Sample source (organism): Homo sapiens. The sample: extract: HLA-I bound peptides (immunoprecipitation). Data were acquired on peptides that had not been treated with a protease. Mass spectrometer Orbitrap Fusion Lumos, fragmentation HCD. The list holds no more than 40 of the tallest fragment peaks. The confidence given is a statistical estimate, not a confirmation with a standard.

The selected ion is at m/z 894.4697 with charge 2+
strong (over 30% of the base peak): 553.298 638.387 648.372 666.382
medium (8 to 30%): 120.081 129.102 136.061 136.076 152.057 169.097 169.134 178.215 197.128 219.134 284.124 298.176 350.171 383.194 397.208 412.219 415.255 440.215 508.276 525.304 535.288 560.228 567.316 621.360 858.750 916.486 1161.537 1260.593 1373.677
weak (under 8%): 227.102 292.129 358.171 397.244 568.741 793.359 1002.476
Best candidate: AAWEAGKFGNEVIPVTV
Assignment confidence: very likely, 90%
Elemental formula: C83H126N20O24
Calculated monoisotopic mass: 1786.9254 Da
Error: -0.3 ppm
Bond coverage: 4 of 16
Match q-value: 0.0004
Neutral mass: 1786.925 Da
Interpreted peaks:
| m/z | ion |
|---|---|
| 120.081 | Imm-F |
| 219.134 | y2+ |
| 397.244 | y4-H2O+ |
| 415.255 | y4+ |
| 621.360 | y12-H2O++ |
| 1161.537 | b11+ |
| 1260.593 | b12+ |
| 1373.677 | b13+ |